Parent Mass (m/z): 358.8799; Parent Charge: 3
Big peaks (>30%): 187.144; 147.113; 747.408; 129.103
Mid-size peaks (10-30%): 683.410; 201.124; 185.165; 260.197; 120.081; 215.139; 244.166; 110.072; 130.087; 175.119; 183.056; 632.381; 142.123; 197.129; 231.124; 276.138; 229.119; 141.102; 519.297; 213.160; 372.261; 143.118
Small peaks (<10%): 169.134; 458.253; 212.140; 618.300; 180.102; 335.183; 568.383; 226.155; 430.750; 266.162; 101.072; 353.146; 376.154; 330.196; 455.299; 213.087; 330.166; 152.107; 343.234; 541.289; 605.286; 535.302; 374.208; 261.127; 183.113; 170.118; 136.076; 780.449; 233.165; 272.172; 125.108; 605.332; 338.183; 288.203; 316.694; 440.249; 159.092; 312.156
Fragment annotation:
- y1, 147.113
- y2, 244.166
- y3, 372.261
- y4, 519.297
- y5, 632.381
- y5^2, 316.694
- y6, 747.408
- y6^2, 374.208
- y7^2, 430.750
- b2, 215.139
- y1-H2O, 129.103
- y1-NH3, 130.087
- y2-H2O, 226.155
- y4-CH4SO, 455.299
- y5-CH4SO, 568.383
- y6-CH4SO, 683.410
- b2-H2O, 197.129
- a2, 187.144
- internal-TLD-H2O, 312.156
- internal-TLD, 330.166
- internal-DLM(ox), 376.154
Assignment: LTLDLM(ox)KPK, probability 99%
Theoretical neutral mass: 1073.6155 Da
Protein's organism: Homo sapiens

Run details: The sample under study is from Homo sapiens. The sample: material: bladder tissue; method: LC-MS/MS, Q Exactive HF. Protease used: trypsin. Fragmentation was carried out by HCD.